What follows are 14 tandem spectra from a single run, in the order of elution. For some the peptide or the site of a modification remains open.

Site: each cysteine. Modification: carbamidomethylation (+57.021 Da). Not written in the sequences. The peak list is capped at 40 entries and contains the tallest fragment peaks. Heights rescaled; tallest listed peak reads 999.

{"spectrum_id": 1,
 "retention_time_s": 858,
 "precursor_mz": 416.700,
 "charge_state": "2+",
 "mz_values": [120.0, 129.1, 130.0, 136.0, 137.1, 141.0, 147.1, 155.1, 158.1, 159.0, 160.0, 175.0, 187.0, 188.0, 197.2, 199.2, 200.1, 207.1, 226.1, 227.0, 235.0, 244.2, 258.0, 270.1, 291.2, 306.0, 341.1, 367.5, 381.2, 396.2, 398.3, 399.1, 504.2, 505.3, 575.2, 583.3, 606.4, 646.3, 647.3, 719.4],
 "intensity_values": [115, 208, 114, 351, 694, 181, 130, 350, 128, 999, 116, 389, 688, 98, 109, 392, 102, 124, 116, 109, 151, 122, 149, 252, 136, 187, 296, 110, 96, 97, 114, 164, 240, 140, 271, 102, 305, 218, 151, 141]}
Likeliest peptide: DAAAYADK(+8.01)
ID confidence: very strong, 99%
Lower-ranked matches: nothing close
Protein: Magnesium-activated aldehyde dehydrogenase, cytosolic (ALD6, P54115)
Species: Saccharomyces cerevisiae
Order not shown by the fragments: D1-A2
Peaks accounted for:
m/z 136.0: Imm-Y
m/z 137.1: y1-H2O
m/z 155.1: y1
m/z 159.0: a2
m/z 187.0: b2
m/z 258.0: b3
m/z 270.1: y2
m/z 341.1: y3
m/z 504.2: y4
m/z 575.2: y5
m/z 646.3: y6

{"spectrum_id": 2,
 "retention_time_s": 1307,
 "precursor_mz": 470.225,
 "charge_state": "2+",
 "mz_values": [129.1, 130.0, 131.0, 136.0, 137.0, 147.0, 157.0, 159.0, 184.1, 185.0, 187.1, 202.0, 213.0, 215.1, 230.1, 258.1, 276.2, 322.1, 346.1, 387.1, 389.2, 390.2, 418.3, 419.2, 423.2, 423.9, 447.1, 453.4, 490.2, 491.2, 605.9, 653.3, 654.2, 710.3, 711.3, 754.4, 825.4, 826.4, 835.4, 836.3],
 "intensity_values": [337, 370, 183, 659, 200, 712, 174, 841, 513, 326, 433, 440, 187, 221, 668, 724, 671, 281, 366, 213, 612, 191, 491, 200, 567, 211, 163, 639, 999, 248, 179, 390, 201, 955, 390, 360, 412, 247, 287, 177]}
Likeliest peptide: NDGYTIEK
ID confidence: very strong, 99%
Lower-ranked matches: nothing close
Order not shown by the fragments: none
Peaks accounted for:
m/z 129.1: y1-H2O
m/z 136.0: Imm-Y
m/z 147.0: y1
m/z 202.0: a2
m/z 213.0: b2-NH3
m/z 230.1: b2
m/z 276.2: y2
m/z 389.2: y3
m/z 390.2: y3 M+1
m/z 490.2: y4
m/z 491.2: y4 M+1
m/z 653.3: y5
m/z 654.2: y5 M+1
m/z 710.3: y6
m/z 711.3: y6 M+1
m/z 825.4: y7
m/z 826.4: y7 M+1

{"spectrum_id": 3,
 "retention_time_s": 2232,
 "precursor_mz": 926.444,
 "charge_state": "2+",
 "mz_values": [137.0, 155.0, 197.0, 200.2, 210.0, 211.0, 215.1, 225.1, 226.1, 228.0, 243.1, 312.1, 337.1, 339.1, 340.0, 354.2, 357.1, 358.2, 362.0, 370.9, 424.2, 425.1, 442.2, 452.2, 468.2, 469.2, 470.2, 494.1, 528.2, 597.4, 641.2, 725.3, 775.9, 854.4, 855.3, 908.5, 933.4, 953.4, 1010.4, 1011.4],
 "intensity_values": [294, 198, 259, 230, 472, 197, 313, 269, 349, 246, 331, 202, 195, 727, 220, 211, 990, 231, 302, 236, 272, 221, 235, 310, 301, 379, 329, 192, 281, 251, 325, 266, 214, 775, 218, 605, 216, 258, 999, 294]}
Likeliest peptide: ELNLENEGVEQQDQAK(+8.01)
ID confidence: very strong, 99%
Lower-ranked matches: nothing close
Protein: Methionine aminopeptidase 2 (MAP2, P38174)
Species: Saccharomyces cerevisiae
Order not shown by the fragments: E1-L2, L4-E7
Peaks accounted for:
m/z 137.0: y1-H2O
m/z 155.0: y1
m/z 215.1: a2
m/z 225.1: b2-H2O
m/z 226.1: y2
m/z 243.1: b2
m/z 337.1: y3-NH3
m/z 339.1: b3-H2O
m/z 354.2: y3
m/z 357.1: b3
m/z 358.2: b3 M+1
m/z 442.2: a4
m/z 452.2: b4-H2O
m/z 469.2: y4
m/z 597.4: y5
m/z 725.3: y6
m/z 854.4: y7
m/z 855.3: y7 M+1
m/z 953.4: y8
m/z 1010.4: y9
m/z 1011.4: y9 M+1

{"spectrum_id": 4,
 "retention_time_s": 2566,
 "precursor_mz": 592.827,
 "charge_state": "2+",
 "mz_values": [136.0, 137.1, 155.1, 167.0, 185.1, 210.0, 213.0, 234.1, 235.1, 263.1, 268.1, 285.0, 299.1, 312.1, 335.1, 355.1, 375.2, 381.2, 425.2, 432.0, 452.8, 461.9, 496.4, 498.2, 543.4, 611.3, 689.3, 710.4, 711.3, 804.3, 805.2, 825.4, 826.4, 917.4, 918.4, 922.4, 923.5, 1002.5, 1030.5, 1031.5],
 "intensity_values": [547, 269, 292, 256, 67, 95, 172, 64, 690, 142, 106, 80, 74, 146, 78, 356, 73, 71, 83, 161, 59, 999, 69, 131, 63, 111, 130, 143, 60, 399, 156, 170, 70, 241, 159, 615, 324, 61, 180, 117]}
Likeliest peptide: R(+10.01)LMYDDLLK(+8.01)
ID confidence: very strong, 99%
Lower-ranked matches: nothing close
Protein: cAMP-dependent protein kinase regulatory subunit (BCY1, P07278)
Species: Saccharomyces cerevisiae
Order not shown by the fragments: R1-Y4
Peaks accounted for:
m/z 136.0: Imm-Y
m/z 155.1: y1
m/z 263.1: b2-NH3
m/z 268.1: y2
m/z 381.2: y3
m/z 496.4: y4
m/z 611.3: y5
m/z 689.3: b5
m/z 804.3: b6
m/z 805.2: b6 M+1
m/z 917.4: b7
m/z 918.4: b7 M+1
m/z 1002.5: a8
m/z 1030.5: b8
m/z 1031.5: b8 M+1

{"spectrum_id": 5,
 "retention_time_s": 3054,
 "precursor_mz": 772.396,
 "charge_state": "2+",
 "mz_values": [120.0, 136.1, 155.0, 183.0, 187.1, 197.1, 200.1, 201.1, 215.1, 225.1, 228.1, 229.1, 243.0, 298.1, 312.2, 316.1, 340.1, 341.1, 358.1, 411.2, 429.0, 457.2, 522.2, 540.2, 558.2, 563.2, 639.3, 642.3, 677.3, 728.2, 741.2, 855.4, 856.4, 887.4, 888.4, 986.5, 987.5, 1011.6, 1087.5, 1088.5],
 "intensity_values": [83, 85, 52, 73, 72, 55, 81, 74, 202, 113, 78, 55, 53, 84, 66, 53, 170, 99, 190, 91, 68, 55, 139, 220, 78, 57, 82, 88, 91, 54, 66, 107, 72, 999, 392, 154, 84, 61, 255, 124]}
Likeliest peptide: ELDVTVPINSDDVK
ID confidence: very strong, 99%
Lower-ranked matches: nothing close
Protein: Nuclear segregation protein BFR1 (BFR1, P38934)
Species: Saccharomyces cerevisiae
Order not shown by the fragments: E1-L2, P7-I8, S10-K14
Peaks accounted for:
m/z 215.1: a2
m/z 225.1: b2-H2O
m/z 228.1: y2-H2O
m/z 243.0: b2
m/z 340.1: b3-H2O
m/z 358.1: b3
m/z 457.2: b4
m/z 540.2: b5-H2O
m/z 558.2: b5
m/z 563.2: y5
m/z 639.3: b6-H2O
m/z 642.3: y12-H2O++
m/z 677.3: y6
m/z 887.4: y8
m/z 888.4: y8 M+1
m/z 986.5: y9
m/z 987.5: y9 M+1
m/z 1087.5: y10
m/z 1088.5: y10 M+1

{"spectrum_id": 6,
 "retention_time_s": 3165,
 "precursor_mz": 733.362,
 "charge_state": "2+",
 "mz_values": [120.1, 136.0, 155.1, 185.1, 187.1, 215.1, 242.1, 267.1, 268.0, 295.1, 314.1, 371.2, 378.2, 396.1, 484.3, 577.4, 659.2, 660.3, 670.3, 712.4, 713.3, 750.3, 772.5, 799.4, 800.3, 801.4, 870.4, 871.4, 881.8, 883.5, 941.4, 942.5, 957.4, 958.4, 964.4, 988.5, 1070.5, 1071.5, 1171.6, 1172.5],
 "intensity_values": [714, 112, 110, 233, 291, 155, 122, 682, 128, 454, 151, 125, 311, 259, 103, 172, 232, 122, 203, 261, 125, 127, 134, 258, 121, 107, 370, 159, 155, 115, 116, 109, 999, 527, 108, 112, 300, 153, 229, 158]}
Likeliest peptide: FFTLSAENIEER(+10.01)
ID confidence: very strong, 99%
Lower-ranked matches: nothing close
Protein: Proteasome subunit alpha type-1 (SCL1, P21243)
Species: Saccharomyces cerevisiae
Order not shown by the fragments: N8-E10
Peaks accounted for:
m/z 185.1: y1
m/z 267.1: a2
m/z 295.1: b2
m/z 314.1: y2
m/z 378.2: b3-H2O
m/z 396.1: b3
m/z 577.4: y10-H2O++
m/z 670.3: y5
m/z 799.4: y6
m/z 800.3: y6 M+1
m/z 870.4: y7
m/z 871.4: y7 M+1
m/z 957.4: y8
m/z 958.4: y8 M+1
m/z 1070.5: y9
m/z 1071.5: y9 M+1
m/z 1171.6: y10
m/z 1172.5: y10 M+1

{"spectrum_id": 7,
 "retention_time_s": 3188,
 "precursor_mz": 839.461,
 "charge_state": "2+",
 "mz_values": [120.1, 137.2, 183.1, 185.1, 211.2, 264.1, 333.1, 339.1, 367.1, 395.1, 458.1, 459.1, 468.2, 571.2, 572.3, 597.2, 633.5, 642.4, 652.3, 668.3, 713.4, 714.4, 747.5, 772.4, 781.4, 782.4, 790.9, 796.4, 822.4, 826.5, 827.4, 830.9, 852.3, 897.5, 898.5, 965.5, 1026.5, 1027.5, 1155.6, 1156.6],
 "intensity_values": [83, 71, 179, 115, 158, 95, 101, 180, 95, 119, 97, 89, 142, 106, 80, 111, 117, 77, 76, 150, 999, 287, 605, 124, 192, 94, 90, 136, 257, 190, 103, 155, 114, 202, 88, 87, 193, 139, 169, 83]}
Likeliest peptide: PSPIQEEAIPVAITGR
ID confidence: very strong, 99%
Lower-ranked matches: nothing close
Protein: ATP-dependent RNA helicase DHH1 (DHH1, P39517)
Species: Saccharomyces cerevisiae
Order not shown by the fragments: P3-I4, P10-I13, T14-R16
Peaks accounted for:
m/z 185.1: b2
m/z 264.1: b3-H2O
m/z 333.1: y3
m/z 367.1: a4
m/z 395.1: b4
m/z 642.4: y12++
m/z 652.3: b6
m/z 713.4: y7
m/z 714.4: y7 M+1
m/z 747.5: y14++
m/z 781.4: b7
m/z 782.4: b7 M+1
m/z 790.9: y15++
m/z 826.5: y8
m/z 827.4: y8 M+1
m/z 852.3: b8
m/z 897.5: y9
m/z 898.5: y9 M+1
m/z 965.5: b9
m/z 1026.5: y10
m/z 1027.5: y10 M+1
m/z 1155.6: y11
m/z 1156.6: y11 M+1

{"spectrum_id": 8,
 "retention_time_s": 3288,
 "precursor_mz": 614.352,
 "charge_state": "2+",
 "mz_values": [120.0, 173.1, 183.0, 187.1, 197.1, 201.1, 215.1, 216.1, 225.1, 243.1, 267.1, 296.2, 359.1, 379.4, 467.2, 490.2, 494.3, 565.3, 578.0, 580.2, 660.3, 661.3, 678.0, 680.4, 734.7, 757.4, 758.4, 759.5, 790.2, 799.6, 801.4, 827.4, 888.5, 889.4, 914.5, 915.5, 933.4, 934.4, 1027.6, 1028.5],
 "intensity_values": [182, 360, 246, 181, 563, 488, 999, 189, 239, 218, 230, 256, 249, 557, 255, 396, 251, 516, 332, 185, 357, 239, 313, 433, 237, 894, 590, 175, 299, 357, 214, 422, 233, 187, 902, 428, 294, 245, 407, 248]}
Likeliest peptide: VTLSFDAPVIR(+10.01)
ID confidence: very strong, 99%
Lower-ranked matches: nothing close
Protein: Ribosomal RNA small subunit methyltransferase NEP1 (EMG1, Q06287)
Species: Saccharomyces cerevisiae
Order not shown by the fragments: V1-T2, P8-R11
Peaks accounted for:
m/z 120.0: Imm-F
m/z 173.1: a2
m/z 183.0: b2-H2O
m/z 201.1: b2
m/z 296.2: b3-H2O
m/z 494.3: y4
m/z 565.3: y5
m/z 680.4: y6
m/z 827.4: y7
m/z 914.5: y8
m/z 915.5: y8 M+1
m/z 1027.6: y9
m/z 1028.5: y9 M+1

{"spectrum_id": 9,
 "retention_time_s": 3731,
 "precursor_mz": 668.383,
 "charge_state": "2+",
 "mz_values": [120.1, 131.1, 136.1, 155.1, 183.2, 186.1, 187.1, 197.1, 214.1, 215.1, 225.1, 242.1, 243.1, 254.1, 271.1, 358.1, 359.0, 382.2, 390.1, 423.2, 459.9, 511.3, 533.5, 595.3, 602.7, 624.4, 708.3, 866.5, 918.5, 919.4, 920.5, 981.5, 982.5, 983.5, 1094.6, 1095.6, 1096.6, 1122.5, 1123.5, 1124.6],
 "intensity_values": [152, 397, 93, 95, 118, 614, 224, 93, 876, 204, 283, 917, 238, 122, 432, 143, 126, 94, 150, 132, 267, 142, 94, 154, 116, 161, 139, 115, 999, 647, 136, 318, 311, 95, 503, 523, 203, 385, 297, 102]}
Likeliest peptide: LQIDELLEQVK(+8.01)
ID confidence: very strong, 99%
Lower-ranked matches: nothing close
Protein: U3 small nucleolar RNA-associated protein 22 (UTP22, P53254)
Species: Saccharomyces cerevisiae
Order not shown by the fragments: L1-Q2, E5-L6
Peaks accounted for:
m/z 155.1: y1
m/z 214.1: a2
m/z 225.1: b2-NH3
m/z 242.1: b2
m/z 254.1: y2
m/z 382.2: y3
m/z 511.3: y4
m/z 624.4: y5
m/z 866.5: y7
m/z 981.5: y8
m/z 1094.6: y9

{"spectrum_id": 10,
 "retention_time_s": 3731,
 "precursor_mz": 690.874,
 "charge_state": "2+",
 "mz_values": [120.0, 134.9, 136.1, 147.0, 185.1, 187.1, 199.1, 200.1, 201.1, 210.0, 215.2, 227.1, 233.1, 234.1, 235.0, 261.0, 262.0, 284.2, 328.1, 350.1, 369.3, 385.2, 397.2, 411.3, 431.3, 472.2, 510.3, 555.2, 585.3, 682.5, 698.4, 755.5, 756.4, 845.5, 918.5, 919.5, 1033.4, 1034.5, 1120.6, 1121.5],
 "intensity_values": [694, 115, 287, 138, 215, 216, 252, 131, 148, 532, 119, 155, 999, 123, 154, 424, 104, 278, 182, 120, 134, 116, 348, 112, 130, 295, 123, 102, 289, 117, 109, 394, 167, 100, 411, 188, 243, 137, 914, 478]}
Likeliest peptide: IFSDYGLLSLSR(+10.01)
ID confidence: very strong, 99%
Lower-ranked matches: nothing close
Protein: Mannosyl-oligosaccharide glucosidase (CWH41, P53008)
Species: Saccharomyces cerevisiae
Order not shown by the fragments: I1-F2, L10-S11
Peaks accounted for:
m/z 120.0: Imm-F
m/z 136.1: Imm-Y
m/z 185.1: y1
m/z 233.1: a2
m/z 261.0: b2
m/z 369.3: y7-H2O++
m/z 385.2: y3
m/z 472.2: y4
m/z 585.3: y5
m/z 698.4: y6
m/z 755.5: y7
m/z 756.4: y7 M+1
m/z 918.5: y8
m/z 919.5: y8 M+1
m/z 1033.4: y9
m/z 1034.5: y9 M+1
m/z 1120.6: y10
m/z 1121.5: y10 M+1

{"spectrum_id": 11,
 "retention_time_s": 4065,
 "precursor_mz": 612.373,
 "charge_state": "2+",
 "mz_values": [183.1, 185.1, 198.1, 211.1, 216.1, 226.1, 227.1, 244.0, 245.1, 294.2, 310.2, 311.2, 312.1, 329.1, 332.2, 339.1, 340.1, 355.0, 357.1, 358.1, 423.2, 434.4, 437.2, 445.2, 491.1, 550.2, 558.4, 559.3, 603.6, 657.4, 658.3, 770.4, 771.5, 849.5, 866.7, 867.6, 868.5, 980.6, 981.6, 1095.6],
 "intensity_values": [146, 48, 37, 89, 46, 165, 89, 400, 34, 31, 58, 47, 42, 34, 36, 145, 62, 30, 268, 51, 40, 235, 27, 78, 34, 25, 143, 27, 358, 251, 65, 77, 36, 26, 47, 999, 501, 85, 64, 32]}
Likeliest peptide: QDIPIVIIFR(+10.01)
ID confidence: very strong, 99%
Lower-ranked matches: nothing close
Protein: DNA-directed RNA polymerase II subunit RPB2 (RPB2, P08518)
Species: Saccharomyces cerevisiae
Order not shown by the fragments: none
Peaks accounted for:
m/z 185.1: y1
m/z 216.1: a2
m/z 226.1: b2-H2O
m/z 244.0: b2
m/z 332.2: y2
m/z 339.1: b3-H2O
m/z 357.1: b3
m/z 358.1: b3 M+1
m/z 434.4: y7++
m/z 437.2: b4-NH3
m/z 445.2: y3
m/z 550.2: b5-NH3
m/z 558.4: y4
m/z 559.3: y4 M+1
m/z 603.6: prec-H2O++
m/z 657.4: y5
m/z 658.3: y5 M+1
m/z 770.4: y6
m/z 771.5: y6 M+1
m/z 849.5: y7-H2O
m/z 867.6: y7
m/z 868.5: y7 M+1
m/z 980.6: y8
m/z 981.6: y8 M+1
m/z 1095.6: y9

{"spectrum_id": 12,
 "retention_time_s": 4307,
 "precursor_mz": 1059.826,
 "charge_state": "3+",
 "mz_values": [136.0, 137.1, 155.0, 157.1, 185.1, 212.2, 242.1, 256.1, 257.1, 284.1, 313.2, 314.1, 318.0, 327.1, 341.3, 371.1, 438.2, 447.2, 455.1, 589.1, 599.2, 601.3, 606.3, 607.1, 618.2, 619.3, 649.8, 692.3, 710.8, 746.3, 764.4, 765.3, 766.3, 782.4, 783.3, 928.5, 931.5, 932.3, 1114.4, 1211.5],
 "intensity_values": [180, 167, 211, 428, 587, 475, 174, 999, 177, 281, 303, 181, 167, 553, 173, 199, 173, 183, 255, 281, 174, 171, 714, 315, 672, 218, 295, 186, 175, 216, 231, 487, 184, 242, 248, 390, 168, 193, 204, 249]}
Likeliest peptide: ALALGSSTVMMGGMLAGTTESPGEYFYQDGK(+8.01)
ID confidence: strong, 90%
Lower-ranked matches: nothing close
Order not shown by the fragments: A1-L2, L4-M10, M11-L15, G17-E20, G23-E24
Peaks accounted for:
m/z 136.0: Imm-Y
m/z 155.0: y1
m/z 157.1: a2
m/z 185.1: b2
m/z 212.2: y2
m/z 256.1: b3
m/z 327.1: y3
m/z 438.2: y4-NH3
m/z 455.1: y4
m/z 606.3: y10++
m/z 618.2: y5
m/z 619.3: y5 M+1
m/z 649.8: y11++
m/z 710.8: b15++
m/z 746.3: b16++
m/z 765.3: y6
m/z 766.3: y6 M+1
m/z 782.4: b9-H2O
m/z 928.5: y7
m/z 931.5: b10
m/z 1114.4: y9
m/z 1211.5: y10

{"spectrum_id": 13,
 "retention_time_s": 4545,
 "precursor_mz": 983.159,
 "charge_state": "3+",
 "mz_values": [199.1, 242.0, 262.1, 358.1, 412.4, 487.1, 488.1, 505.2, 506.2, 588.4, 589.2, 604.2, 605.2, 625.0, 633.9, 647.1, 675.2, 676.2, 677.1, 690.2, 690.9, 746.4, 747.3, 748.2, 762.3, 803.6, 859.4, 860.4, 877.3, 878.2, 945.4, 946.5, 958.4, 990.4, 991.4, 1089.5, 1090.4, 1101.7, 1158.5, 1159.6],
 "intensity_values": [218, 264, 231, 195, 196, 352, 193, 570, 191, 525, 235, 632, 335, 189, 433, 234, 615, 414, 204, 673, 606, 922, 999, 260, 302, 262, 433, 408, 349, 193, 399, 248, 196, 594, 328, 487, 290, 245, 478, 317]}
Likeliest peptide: NM(+15.99)ITGTSQADCAILIIAGGVGEFEAGISK(+8.01)
ID confidence: strong, 90%
Lower-ranked matches: nothing close
Protein: Elongation factor 1-alpha (TEF1, P02994)
Species: Saccharomyces cerevisiae
Order not shown by the fragments: N1-M2, I3-C11, A12-L14, I16-A17, G19-V20, G21-A25, G26-I27, S28-K29
Peaks accounted for:
m/z 242.0: y2
m/z 262.1: b2
m/z 358.1: b3-NH3
m/z 412.4: y4
m/z 747.3: b14++
m/z 803.6: b15++
m/z 877.3: y18++
m/z 945.4: y9
m/z 946.5: y9 M+1
m/z 1101.7: y11
m/z 1158.5: y12
m/z 1159.6: y12 M+1

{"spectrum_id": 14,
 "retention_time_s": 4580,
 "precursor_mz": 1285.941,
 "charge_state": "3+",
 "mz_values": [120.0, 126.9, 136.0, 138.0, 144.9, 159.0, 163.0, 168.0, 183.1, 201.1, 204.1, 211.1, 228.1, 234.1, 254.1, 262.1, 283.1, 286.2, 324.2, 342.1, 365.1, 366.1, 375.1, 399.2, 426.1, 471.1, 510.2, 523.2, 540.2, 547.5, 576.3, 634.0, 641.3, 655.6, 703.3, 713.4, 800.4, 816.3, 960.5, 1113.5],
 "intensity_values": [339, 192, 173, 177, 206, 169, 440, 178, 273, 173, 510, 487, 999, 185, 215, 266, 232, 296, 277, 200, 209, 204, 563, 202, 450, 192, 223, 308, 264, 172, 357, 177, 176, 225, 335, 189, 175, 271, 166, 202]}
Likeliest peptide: INFYDYLGDSWGVLFSHPADFTPVCTTEVSAFAK isolated at M+1
ID confidence: weak, 60%
Lower-ranked matches: nothing close
Peaks accounted for:
m/z 120.0: Imm-F
m/z 136.0: Imm-Y
m/z 159.0: Imm-W
m/z 183.1: y3++
m/z 201.1: y2-NH3
m/z 211.1: b2-NH3
m/z 228.1: b2
m/z 262.1: y5++
m/z 365.1: y3
m/z 375.1: b3
m/z 510.2: a4
m/z 523.2: y5
m/z 655.6: y12++
m/z 816.3: b6
m/z 1113.5: y10

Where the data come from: This one is from Saccharomyces cerevisiae. Chromatin pellets in 8 M urea, reduced/alkylated, Benzonase plus LysC then trypsin digestion, C18 desalting; 50 cm C18 nano-LC (nLC1000) on Orbitrap Fusion, HCD/EThcD fragmentation, ion-trap MS/MS, SILAC quantification. Sample conditions: material: chromatin fraction. Digestion was done with trypsin. Recorded with HCD fragmentation (instrument: Orbitrap Fusion). Fragment masses are of low resolution, good to about 0.5 m/z.